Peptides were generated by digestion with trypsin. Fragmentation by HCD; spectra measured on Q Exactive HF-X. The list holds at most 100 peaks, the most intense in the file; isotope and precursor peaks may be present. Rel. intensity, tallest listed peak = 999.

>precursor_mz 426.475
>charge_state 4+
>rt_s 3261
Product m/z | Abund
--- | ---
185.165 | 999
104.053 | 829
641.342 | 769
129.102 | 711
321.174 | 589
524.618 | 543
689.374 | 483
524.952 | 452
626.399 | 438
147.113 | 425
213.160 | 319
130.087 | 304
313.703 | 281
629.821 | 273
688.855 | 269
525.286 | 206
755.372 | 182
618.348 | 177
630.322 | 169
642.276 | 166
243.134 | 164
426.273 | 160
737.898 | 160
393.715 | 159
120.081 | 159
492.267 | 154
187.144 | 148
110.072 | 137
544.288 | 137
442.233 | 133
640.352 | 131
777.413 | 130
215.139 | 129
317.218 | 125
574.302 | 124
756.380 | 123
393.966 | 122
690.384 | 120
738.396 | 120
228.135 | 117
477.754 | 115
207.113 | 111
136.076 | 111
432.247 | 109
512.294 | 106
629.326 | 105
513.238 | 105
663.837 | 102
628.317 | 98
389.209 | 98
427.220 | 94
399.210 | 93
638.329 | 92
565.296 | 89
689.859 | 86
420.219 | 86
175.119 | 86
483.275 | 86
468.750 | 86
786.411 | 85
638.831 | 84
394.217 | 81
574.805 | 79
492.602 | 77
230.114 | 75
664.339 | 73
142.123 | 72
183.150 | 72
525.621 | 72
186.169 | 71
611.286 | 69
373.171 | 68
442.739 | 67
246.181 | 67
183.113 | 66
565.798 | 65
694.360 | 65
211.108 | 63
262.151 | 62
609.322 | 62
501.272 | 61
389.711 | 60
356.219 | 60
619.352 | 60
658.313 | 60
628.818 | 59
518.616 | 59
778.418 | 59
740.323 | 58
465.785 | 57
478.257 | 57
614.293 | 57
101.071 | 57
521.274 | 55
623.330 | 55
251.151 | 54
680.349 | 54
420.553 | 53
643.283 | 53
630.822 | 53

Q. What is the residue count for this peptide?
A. Residue count: 16.

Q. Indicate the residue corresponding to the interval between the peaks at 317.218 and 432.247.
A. With a residue mass of 115.027, aspartate (D) matches the gap of 115.029.

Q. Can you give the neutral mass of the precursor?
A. That works out to 1701.871 Da: (m/z − 1.00728) × 4.

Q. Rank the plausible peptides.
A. MPSGRDELKASVDAVK
Certainty: confident, 99%

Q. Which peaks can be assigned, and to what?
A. 147.113 [y(1)], 246.181 [y(2)], 317.218 [y(3)], 432.247 [y(4)], 618.348 [y(6)], 689.374 [y(7)], 465.785 [y(9)++], 737.898 [y(14)++], 492.267 [y(14)+++], 786.411 [y(15)++], 524.618 [y(15)+++], 393.715 [y(15)++++], 129.102 [y(1)-H2O], 130.087 [y(1)-NH3], 777.413 [y(15)-H2O++], 373.171 [internal-ASVD], 513.238 [internal-PSGRD], 104.053 [immonium M], 393.966 [y(15)++++ 13C], 394.217 [y(15)++++ 13C2], 492.602 [y(14)+++ 13C], 524.952 [y(15)+++ 13C], 525.286 [y(15)+++ 13C2], 525.621 [y(15)+++ 13C3], 619.352 [y(6) 13C], 738.396 [y(14)++ 13C]